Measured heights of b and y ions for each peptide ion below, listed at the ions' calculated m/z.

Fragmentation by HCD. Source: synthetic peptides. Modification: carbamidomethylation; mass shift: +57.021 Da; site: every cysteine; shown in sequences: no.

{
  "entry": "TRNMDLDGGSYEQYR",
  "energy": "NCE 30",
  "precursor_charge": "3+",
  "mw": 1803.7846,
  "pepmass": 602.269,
  "x": [175.119, 258.156, 309.637, 338.182, 366.179, 372.199, 379.677, 423.193, 423.692, 452.203, 466.241, 480.714, 503.239, 595.283, 618.266, 731.350, 758.347, 845.379, 846.377, 902.400, 903.399, 959.422, 960.420, 1047.452, 1074.449],
  "height": [0.145, 0.027, 0.116, 0.172, 0.026, 0.023, 0.151, 0.035, 0.056, 0.022, 0.420, 0.028, 0.106, 1.000, 0.921, 0.314, 0.667, 0.333, 0.533, 0.199, 0.191, 0.395, 0.325, 0.158, 0.224],
  "ion": ["y1", "b2", "b5++", "y2", "b6++", "b3", "y5++", "y6++", "b7++", "b8++", "y3", "b9++", "b4", "y4", "b5", "b6", "y5", "y6", "b7", "y7", "b8", "y8", "b9", "b10", "y9"]
}

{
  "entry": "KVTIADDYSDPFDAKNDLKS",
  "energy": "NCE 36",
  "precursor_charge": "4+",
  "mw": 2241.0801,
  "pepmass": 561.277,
  "x": [106.050, 228.171, 234.145, 257.173, 314.687, 329.218, 347.229, 352.701, 372.200, 378.865, 388.219, 417.207, 442.302, 445.733, 462.256, 513.340, 519.267, 567.793, 576.299, 625.307, 628.366, 668.823, 704.394, 743.393, 750.354, 775.431, 807.868, 890.458, 906.457, 1037.526, 1108.516, 1134.579],
  "height": [0.132, 0.116, 0.371, 0.022, 0.015, 0.185, 0.251, 0.012, 0.026, 0.159, 0.083, 0.012, 0.374, 0.036, 0.030, 0.189, 0.095, 1.000, 0.082, 0.160, 0.185, 0.268, 0.058, 0.643, 0.049, 0.100, 0.014, 0.119, 0.041, 0.064, 0.012, 0.052],
  "ion": ["y1", "b2", "y2", "b5++", "b6++", "b3", "y3", "y6++", "b7++", "y10+++", "y7++", "y11+++", "b4", "y8++", "y4", "b5", "y9++", "y10++", "y5", "y11++", "b6", "y12++", "y6", "b7", "y13++", "y7", "y14++", "y8", "b8", "y9", "b10", "y10"]
}

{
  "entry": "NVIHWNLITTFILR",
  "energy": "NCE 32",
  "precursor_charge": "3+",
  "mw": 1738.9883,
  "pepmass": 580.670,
  "x": [175.119, 214.119, 288.203, 382.696, 401.287, 439.238, 464.262, 546.303, 548.355, 649.403, 650.341, 707.404, 750.451, 763.946, 764.384, 863.535, 877.468, 976.619, 990.552, 1090.662, 1276.741],
  "height": [0.122, 0.073, 0.067, 0.066, 0.128, 0.041, 0.061, 0.020, 0.235, 0.294, 0.043, 0.040, 1.000, 0.023, 0.325, 0.132, 0.495, 0.018, 0.059, 0.017, 0.037],
  "ion": ["y1", "b2", "y2", "b6++", "y3", "b7++", "b4", "b9++", "y4", "y5", "b5", "y11++", "y6", "y12++", "b6", "y7", "b7", "y8", "b8", "y9", "y10"]
}

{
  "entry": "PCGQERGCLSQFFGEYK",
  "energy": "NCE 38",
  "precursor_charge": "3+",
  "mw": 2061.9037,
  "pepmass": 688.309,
  "x": [147.113, 258.091, 310.176, 315.112, 439.219, 443.171, 473.187, 496.240, 529.729, 573.245, 637.274, 643.309, 710.808, 790.377, 903.417, 945.367, 983.433, 1005.468, 1145.483, 1273.541],
  "height": [0.710, 0.255, 1.000, 0.036, 0.103, 0.041, 0.172, 0.500, 0.099, 0.151, 0.244, 0.269, 0.051, 0.157, 0.170, 0.046, 0.233, 0.131, 0.076, 0.053],
  "ion": ["y1", "b2", "y2", "b3", "y3", "b4", "b8++", "y4", "b9++", "b10++", "b11++", "y5", "b12++", "y6", "y15++", "b8", "y16++", "y8", "b10", "b11"]
}

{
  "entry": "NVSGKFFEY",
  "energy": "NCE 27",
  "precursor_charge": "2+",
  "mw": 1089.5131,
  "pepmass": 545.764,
  "x": [182.081, 214.119, 301.151, 311.124, 358.172, 390.706, 439.208, 455.227, 458.192, 486.267, 605.261, 633.336, 733.356, 780.404, 790.377, 877.409, 909.446, 976.477],
  "height": [0.413, 0.593, 0.055, 0.041, 0.003, 0.002, 0.005, 0.005, 0.016, 0.012, 0.027, 0.029, 0.033, 0.041, 0.127, 1.000, 0.086, 0.016],
  "ion": ["y1", "b2", "b3", "y2", "b4", "b7++", "y7++", "b8++", "y3", "b5", "y4", "b6", "y5", "b7", "y6", "y7", "b8", "y8"]
}

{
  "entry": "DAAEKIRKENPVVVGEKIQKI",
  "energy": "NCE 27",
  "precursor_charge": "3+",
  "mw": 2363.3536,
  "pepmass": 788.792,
  "x": [132.102, 187.071, 258.108, 260.197, 387.151, 388.255, 501.340, 578.309, 676.370, 725.904, 775.438, 815.499, 914.567, 932.518, 1013.635],
  "height": [0.254, 1.000, 0.760, 0.255, 0.358, 0.062, 0.073, 0.246, 0.916, 0.666, 0.508, 0.236, 0.344, 0.162, 0.253],
  "ion": ["y1", "b2", "b3", "y2", "b4", "y3", "y4", "b10++", "b12++", "b13++", "b14++", "y7", "y8", "b17++", "y9"]
}

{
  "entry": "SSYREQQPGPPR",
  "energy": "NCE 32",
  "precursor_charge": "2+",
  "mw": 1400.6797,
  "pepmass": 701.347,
  "x": [175.119, 369.224, 426.246, 440.201, 494.236, 517.239, 523.299, 565.765, 614.315, 623.278, 651.357, 751.337, 779.416, 879.396, 908.458, 1033.470, 1227.575],
  "height": [0.154, 0.199, 0.080, 0.097, 0.106, 0.130, 1.000, 0.074, 0.083, 0.165, 0.230, 0.219, 0.310, 0.678, 0.455, 0.532, 0.137],
  "ion": ["y1", "y3", "y4", "b7++", "b4", "b9++", "y5", "b10++", "y10++", "b5", "y6", "b6", "y7", "b7", "y8", "b9", "b11"]
}

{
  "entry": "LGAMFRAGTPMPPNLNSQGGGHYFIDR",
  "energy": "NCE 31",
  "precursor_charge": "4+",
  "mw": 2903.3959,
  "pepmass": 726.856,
  "x": [171.113, 175.119, 242.150, 290.146, 373.190, 403.230, 425.714, 453.237, 454.225, 482.735, 501.763, 511.246, 550.298, 558.938, 575.275, 591.289, 615.810, 618.791, 664.336, 667.320, 675.813, 713.362, 732.355, 789.376, 804.419, 837.903, 850.421, 878.437, 886.429, 905.466, 907.442, 964.464, 1021.485, 1133.559, 1149.544, 1236.576, 1350.619],
  "height": [0.065, 0.135, 0.043, 0.025, 0.013, 0.032, 0.027, 0.013, 0.027, 0.017, 0.063, 0.030, 0.083, 0.093, 0.010, 1.000, 0.012, 0.026, 0.010, 0.021, 0.035, 0.090, 0.033, 0.039, 0.023, 0.223, 0.018, 0.042, 0.521, 0.152, 0.035, 0.028, 0.073, 0.288, 0.022, 0.035, 0.030],
  "ion": ["b2", "y1", "b3", "y2", "b4", "y3", "y6++", "b9++", "y7++", "y8++", "b10++", "y9++", "y4", "y15+++", "y10++", "y16+++", "b12++", "y11++", "b13++", "y18+++", "y12++", "y5", "y13++", "y14++", "b8", "y15++", "y6", "b17++", "y16++", "b9", "y7", "y8", "y9", "b11", "y10", "y11", "y12"]
}

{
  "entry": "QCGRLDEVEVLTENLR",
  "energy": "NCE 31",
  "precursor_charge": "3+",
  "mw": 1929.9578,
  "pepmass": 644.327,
  "x": [175.119, 402.246, 430.190, 479.724, 502.219, 531.289, 544.245, 593.780, 632.336, 730.330, 745.420, 821.942, 844.489, 859.373, 901.957, 958.441, 973.531, 1087.484, 1186.552],
  "height": [0.082, 0.138, 0.120, 0.085, 0.039, 0.285, 0.246, 0.029, 1.000, 0.029, 0.764, 0.125, 0.443, 0.208, 0.119, 0.090, 0.311, 0.271, 0.076],
  "ion": ["y1", "y3", "b7++", "b8++", "b4", "y4", "b9++", "b10++", "y5", "b6", "y6", "y14++", "y7", "b7", "y15++", "b8", "y8", "b9", "b10"]
}

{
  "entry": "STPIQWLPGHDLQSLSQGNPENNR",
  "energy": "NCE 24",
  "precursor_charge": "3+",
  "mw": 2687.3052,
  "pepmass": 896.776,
  "x": [175.119, 189.087, 286.140, 289.162, 315.154, 372.175, 399.224, 403.205, 464.715, 508.231, 527.282, 532.247, 564.773, 608.289, 629.300, 672.319, 673.349, 713.362, 728.861, 737.378, 743.343, 780.894, 800.365, 826.446, 837.436, 854.904, 880.952, 883.414, 928.423, 931.941, 944.981, 973.492, 988.483, 1015.455, 1030.513, 1081.522, 1128.539, 1145.552, 1202.094, 1215.571, 1232.606, 1250.620, 1343.630, 1345.690, 1456.714, 1473.749, 1571.741, 1673.865, 1862.874],
  "height": [0.036, 0.088, 0.045, 0.042, 0.033, 0.012, 0.057, 0.056, 0.031, 0.067, 0.056, 0.023, 0.028, 0.025, 0.650, 0.023, 0.019, 0.078, 0.015, 0.038, 0.141, 0.054, 0.501, 0.113, 0.062, 0.028, 0.061, 0.034, 0.217, 1.000, 0.021, 0.034, 0.325, 0.511, 0.056, 0.360, 0.089, 0.198, 0.053, 0.121, 0.014, 0.195, 0.044, 0.037, 0.013, 0.020, 0.011, 0.017, 0.016],
  "ion": ["y1", "b2", "b3", "y2", "y5++", "y6++", "b4", "y3", "y8++", "y9++", "b5", "y4", "y10++", "y11++", "y5", "y12++", "b12++", "b6", "y13++", "b13++", "y6", "b14++", "y7", "b7", "b15++", "y15++", "b16++", "y16++", "y8", "y17++", "b17++", "b18++", "y18++", "y9", "b19++", "y19++", "y10", "y20++", "y21++", "y11", "b11", "y22++", "y12", "b12", "y13", "b13", "y14", "b15", "y17"]
}

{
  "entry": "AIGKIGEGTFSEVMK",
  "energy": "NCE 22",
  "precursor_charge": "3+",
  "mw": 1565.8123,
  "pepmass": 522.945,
  "x": [147.113, 185.128, 242.150, 278.153, 297.152, 335.200, 370.686, 377.222, 414.235, 421.210, 449.721, 487.769, 506.264, 531.285, 593.296, 599.295, 645.340, 663.342, 669.393, 691.853, 710.861, 726.414, 740.365, 748.395, 827.462, 841.412, 898.434, 1084.498, 1197.582],
  "height": [0.027, 0.144, 0.004, 0.009, 0.005, 0.006, 0.042, 0.006, 0.013, 0.010, 0.008, 0.008, 0.015, 0.005, 0.067, 0.009, 0.008, 0.022, 0.024, 1.000, 0.010, 0.014, 0.075, 0.066, 0.025, 0.007, 0.017, 0.014, 0.008],
  "ion": ["y1", "b2", "b3", "y2", "y5++", "b7++", "y6++", "y3", "b9++", "y7++", "y8++", "b10++", "y4", "b11++", "y5", "y11++", "b13++", "y12++", "b7", "y13++", "b14++", "b8", "y6", "y14++", "b9", "y7", "y8", "y10", "y11"]
}

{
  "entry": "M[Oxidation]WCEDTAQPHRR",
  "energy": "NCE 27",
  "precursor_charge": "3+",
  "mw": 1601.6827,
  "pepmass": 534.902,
  "x": [175.119, 283.169, 334.122, 347.199, 382.717, 433.241, 490.755, 494.153, 555.276, 565.332, 635.291, 728.331, 738.222],
  "height": [0.031, 0.029, 0.060, 0.006, 0.016, 0.192, 0.121, 0.028, 0.330, 0.009, 1.000, 0.226, 0.015],
  "ion": ["y1", "y4++", "b2", "y5++", "y6++", "y7++", "y8++", "b3", "y9++", "y4", "y10++", "y11++", "b5"]
}